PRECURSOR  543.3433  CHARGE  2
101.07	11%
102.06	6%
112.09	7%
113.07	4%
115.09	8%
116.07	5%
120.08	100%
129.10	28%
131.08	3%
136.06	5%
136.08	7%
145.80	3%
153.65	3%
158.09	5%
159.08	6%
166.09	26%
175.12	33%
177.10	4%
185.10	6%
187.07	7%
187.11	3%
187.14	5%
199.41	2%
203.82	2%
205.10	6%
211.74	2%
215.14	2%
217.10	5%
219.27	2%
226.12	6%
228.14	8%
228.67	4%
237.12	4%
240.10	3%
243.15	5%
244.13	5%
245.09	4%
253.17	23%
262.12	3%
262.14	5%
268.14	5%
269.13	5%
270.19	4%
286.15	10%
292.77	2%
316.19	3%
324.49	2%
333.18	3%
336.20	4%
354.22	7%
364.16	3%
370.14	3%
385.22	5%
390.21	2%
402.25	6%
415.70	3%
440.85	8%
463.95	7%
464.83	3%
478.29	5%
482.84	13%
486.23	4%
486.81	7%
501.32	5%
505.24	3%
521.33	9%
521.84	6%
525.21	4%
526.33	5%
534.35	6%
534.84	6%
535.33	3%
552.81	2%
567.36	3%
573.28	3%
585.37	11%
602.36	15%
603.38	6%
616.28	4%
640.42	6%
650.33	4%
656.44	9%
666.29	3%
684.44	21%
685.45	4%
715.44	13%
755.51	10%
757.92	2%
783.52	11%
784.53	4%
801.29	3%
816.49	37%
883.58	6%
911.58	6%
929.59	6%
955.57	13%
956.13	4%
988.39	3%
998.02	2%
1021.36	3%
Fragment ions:
101.07 → Q immonium
112.09 → R-NH3 immonium
158.09 → y1-NH3
175.12 → y1
253.17 → b2-NH3
270.19 → b2
286.15 → y2-NH3
316.19 → int(TIT)
354.22 → b3-NH3
385.22 → y3-NH3
402.25 → y3
478.29 → y8-NH3++
486.81 → y8++
501.32 → y4
534.35 → p-H2O++
534.84 → p-NH3++
567.36 → b5-H2O
585.37 → b5
602.36 → y5
656.44 → a6
684.44 → b6
715.44 → y6
755.51 → a7
783.52 → b7
816.49 → y7
883.58 → a8
911.58 → b8
955.57 → y8-NH3
Putative IDs:
- IRTITVVQR (prob. 99%)
Chemical formula: C47H88N16O13
Calculated mass: 1084.6717 Da
Precursor mass error: +0.3 ppm
Matched intensity: 40%
Cleavages seen: 8 of 8
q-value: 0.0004
Source protein: Pre-mRNA-splicing factor RBM22 (RBM22, Q9NW64)
Location: 258-266
Organism: Homo sapiens
Residues whose order the peaks leave open: none

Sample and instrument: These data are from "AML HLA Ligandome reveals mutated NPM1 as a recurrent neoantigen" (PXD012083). The biological material was derived from Homo sapiens. Experimental condition: material: peripheral blood mononuclear cells; clinical group: acute myeloid leukemia; extract: HLA-bound peptides (immunoprecipitation). Note that the peptides were measured with no protease digestion. The experiment used HCD for fragmentation.